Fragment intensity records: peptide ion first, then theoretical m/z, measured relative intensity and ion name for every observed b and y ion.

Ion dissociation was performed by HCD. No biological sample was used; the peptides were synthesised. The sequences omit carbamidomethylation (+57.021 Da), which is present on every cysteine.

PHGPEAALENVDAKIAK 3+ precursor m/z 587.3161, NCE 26
<pre>
peak 147.113 12 (y(1))
peak 218.150 11 (y(2))
peak 235.119 58 (b(2))
peak 265.687 3 (y(5)++)
peak 292.140 5 (b(3))
peak 295.140 5 (b(6)++)
peak 323.200 3 (y(6)++)
peak 330.659 22 (b(7)++)
peak 331.234 9 (y(3))
peak 372.734 8 (y(7)++)
peak 387.201 11 (b(8)++)
peak 429.756 25 (y(8)++)
peak 451.722 17 (b(9)++)
peak 459.329 5 (y(4))
peak 494.277 23 (y(9)++)
peak 508.743 38 (b(10)++)
peak 518.236 5 (b(5))
peak 530.366 15 (y(5))
peak 550.819 17 (y(10)++)
peak 586.338 6 (y(11)++)
peak 589.273 18 (b(6))
peak 615.791 8 (b(12)++)
peak 621.856 2 (y(12)++)
peak 645.393 75 (y(6))
peak 651.310 2 (b(13)++)
peak 660.310 75 (b(7))
peak 715.357 5 (b(14)++)
peak 734.904 14 (y(14)++)
peak 744.461 26 (y(7))
peak 763.415 100 (y(15)++)
peak 771.899 9 (b(15)++)
peak 773.394 38 (b(8))
peak 807.418 12 (b(16)++)
peak 831.944 12 (y(16)++)
peak 858.504 51 (y(8))
peak 902.437 22 (b(9))
peak 987.547 28 (y(9))
peak 1016.480 20 (b(10))
peak 1100.631 8 (y(10))
peak 1171.668 2 (y(11))
</pre>

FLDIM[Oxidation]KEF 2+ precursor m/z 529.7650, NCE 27
<pre>
peak 166.086 100 (y(1))
peak 261.160 21 (b(2))
peak 376.187 7 (b(3))
peak 423.224 10 (y(3))
peak 447.225 15 (b(7)++)
peak 570.259 13 (y(4))
peak 636.306 16 (b(5))
peak 683.343 13 (y(5))
peak 798.370 65 (y(6))
peak 893.444 14 (b(7))
peak 911.454 10 (y(7))
</pre>

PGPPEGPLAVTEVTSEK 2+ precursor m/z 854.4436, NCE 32
<pre>
peak 147.113 15 (y(1))
peak 155.081 29 (b(2))
peak 252.134 9 (b(3))
peak 276.155 4 (y(2))
peak 349.187 3 (b(4))
peak 363.187 11 (y(3))
peak 464.235 11 (y(4))
peak 478.230 13 (b(5))
peak 535.251 6 (b(6))
peak 563.304 8 (y(5))
peak 692.346 4 (y(6))
peak 728.880 8 (y(14)++)
peak 777.406 100 (y(15)++)
peak 793.394 10 (y(7))
peak 805.917 8 (y(16)++)
peak 816.425 5 (b(9))
peak 892.462 6 (y(8))
peak 915.493 4 (b(10))
peak 963.499 9 (y(9))
peak 1076.583 2 (y(10))
peak 1173.636 15 (y(11))
peak 1230.658 14 (y(12))
peak 1244.652 2 (b(13))
peak 1359.700 5 (y(13))
peak 1456.753 19 (y(14))
peak 1561.774 2 (b(16))
peak 1610.827 3 (y(16))
</pre>

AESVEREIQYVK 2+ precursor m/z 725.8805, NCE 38
<pre>
peak 147.113 69 (y(1))
peak 201.087 40 (b(2))
peak 246.181 38 (y(2))
peak 288.119 14 (b(3))
peak 387.187 3 (b(4))
peak 401.190 6 (b(7)++)
peak 409.245 16 (y(3))
peak 457.733 3 (b(8)++)
peak 468.269 2 (y(7)++)
peak 516.230 2 (b(5))
peak 521.762 6 (b(9)++)
peak 537.303 5 (y(4))
peak 603.293 4 (b(10)++)
peak 625.841 7 (y(10)++)
peak 650.387 2 (y(5))
peak 672.331 11 (b(6))
peak 690.362 3 (y(11)++)
peak 779.430 2 (y(6))
peak 801.374 34 (b(7))
peak 914.458 45 (b(8))
peak 935.531 4 (y(7))
peak 1042.516 100 (b(9))
peak 1064.573 5 (y(8))
peak 1163.642 4 (y(9))
peak 1205.580 51 (b(10))
peak 1250.674 11 (y(10))
peak 1304.648 11 (b(11))
</pre>

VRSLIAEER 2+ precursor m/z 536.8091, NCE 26
<pre>
peak 175.119 30 (y(1))
peak 256.177 9 (b(2))
peak 304.162 100 (y(2))
peak 456.293 1 (b(4))
peak 487.275 3 (y(8)++)
peak 504.241 10 (y(4))
peak 569.377 8 (b(5))
peak 617.325 7 (y(5))
peak 640.414 10 (b(6))
peak 730.409 5 (y(6))
peak 769.457 92 (b(7))
peak 817.441 27 (y(7))
peak 898.499 26 (b(8))
</pre>

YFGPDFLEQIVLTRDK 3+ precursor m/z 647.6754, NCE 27
<pre>
peak 311.139 13 (b(2))
peak 368.160 4 (b(3))
peak 418.241 1 (y(3))
peak 519.289 3 (y(4))
peak 607.859 2 (y(10)++)
peak 632.373 5 (y(5))
peak 681.393 4 (y(11)++)
peak 731.441 5 (y(6))
peak 738.906 2 (y(12)++)
peak 787.433 13 (y(13)++)
peak 815.944 100 (y(14)++)
peak 844.525 2 (y(7))
peak 889.478 16 (y(15)++)
peak 972.584 2 (y(8))
peak 1101.626 2 (y(9))
</pre>